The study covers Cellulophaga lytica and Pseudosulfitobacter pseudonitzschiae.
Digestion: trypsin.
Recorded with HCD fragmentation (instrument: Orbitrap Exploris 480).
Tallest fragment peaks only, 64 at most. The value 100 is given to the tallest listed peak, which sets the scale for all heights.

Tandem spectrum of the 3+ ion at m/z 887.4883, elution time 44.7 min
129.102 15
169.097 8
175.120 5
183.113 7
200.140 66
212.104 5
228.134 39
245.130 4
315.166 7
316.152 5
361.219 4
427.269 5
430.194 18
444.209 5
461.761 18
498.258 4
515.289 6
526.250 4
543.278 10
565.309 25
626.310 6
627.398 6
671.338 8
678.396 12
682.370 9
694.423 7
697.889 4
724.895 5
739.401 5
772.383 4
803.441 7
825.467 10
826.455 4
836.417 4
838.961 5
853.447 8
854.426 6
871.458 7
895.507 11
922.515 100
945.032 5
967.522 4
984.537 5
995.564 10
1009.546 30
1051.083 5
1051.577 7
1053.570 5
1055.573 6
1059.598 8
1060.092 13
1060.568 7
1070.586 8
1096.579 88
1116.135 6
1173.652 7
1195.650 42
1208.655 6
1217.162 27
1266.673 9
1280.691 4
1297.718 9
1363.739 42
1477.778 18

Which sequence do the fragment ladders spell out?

With m/z 887.4883 and charge 3+, the precursor has a neutral mass of 2659.443 Da.

Reading from the C-terminal end, the y series starts at water plus a proton (19.018):
y1 175.120: +156.102 = R
y? 361.219: +186.099 = a gap consistent with W, or S + V
y? 565.309: +204.090 = a gap consistent with F + G
y? 678.396: +113.087 = L/I
y? 825.467: +147.071 = F
y? 922.515: +97.048 = P
y? 1009.546: +87.031 = S
y? 1096.579: +87.033 = S
y? 1195.650: +99.071 = V
y? 1266.673: +71.023 = A
y? 1363.739: +97.066 = P
y? 1477.778: +114.039 = N
MH+ - last y ion: 1182.67 = an open gap

The b ions, taken from the N-terminus, build up from a proton (1.007):
b2 228.134: +227.127 = a gap consistent with A + R, or L/I + N, or Q + V
b3 315.166: +87.032 = S
b4 430.194: +115.028 = D
b5 543.278: +113.084 = L/I
b6 671.338: +128.060 = Q
b7 772.383: +101.045 = T
b8 871.458: +99.075 = V
b9 984.537: +113.079 = L/I
b10 1055.573: +71.036 = A
b12 1297.718: +242.145 = a gap consistent with E + L/I, or K + N

Given the precursor mass, the b ion at 1055.573 and the y ion at 1477.778 break bonds that are 128.11 apart: K

Together the steps give [227.127]SDLQTVLAKNPAVSSPFL[204.090][186.099]R, with each open stretch written as its mass. Mass does not tell L from I, so L stands for either.

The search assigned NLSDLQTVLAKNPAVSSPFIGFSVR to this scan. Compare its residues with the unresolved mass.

- NL: calculated 227.127, observed 227.127
- GF: calculated 204.090, observed 204.090
- SV: calculated 186.100, observed 186.099
Peptide mass: 2659.433 Da (calculated).

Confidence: confident
Annotated peaks: internal PA = 169.097, y1 = 175.120, a2 = 200.140, internal NP = 212.104, b2 = 228.134, internal PF = 245.130, b3 = 315.166, internal LSD = 316.152, y3 = 361.219, internal LAKN = 427.269, b4 = 430.194, internal SDLQ = 444.209, y8++ = 461.761, b5-NH3 = 526.250, b5 = 543.278, y5 = 565.309, b6 = 671.338, y6 = 678.396, y13++ = 682.370, b13++ = 697.889, b14-NH3++ = 724.895, y14++ = 739.401, b7 = 772.383, y15++ = 803.441, y7 = 825.467, b16++ = 826.455, y16++ = 838.961, b8-H2O = 853.447, b8-NH3 = 854.426, b8 = 871.458, y17++ = 895.507, y8 = 922.515, y18++ = 945.032, b9 = 984.537, y19++ = 995.564, y9 = 1009.546, y20-NH3++ = 1051.083, y20-NH3++ iso1 = 1051.577, b10 = 1055.573, y20++ = 1059.598, y20++ iso1 = 1060.092, y10 = 1096.579, y21++ = 1116.135, y22++ = 1173.652, y11 = 1195.650, y23-NH3++ = 1208.655, y23++ = 1217.162, y12 = 1266.673, b12-NH3 = 1280.691, b12 = 1297.718, y13 = 1363.739, y14 = 1477.778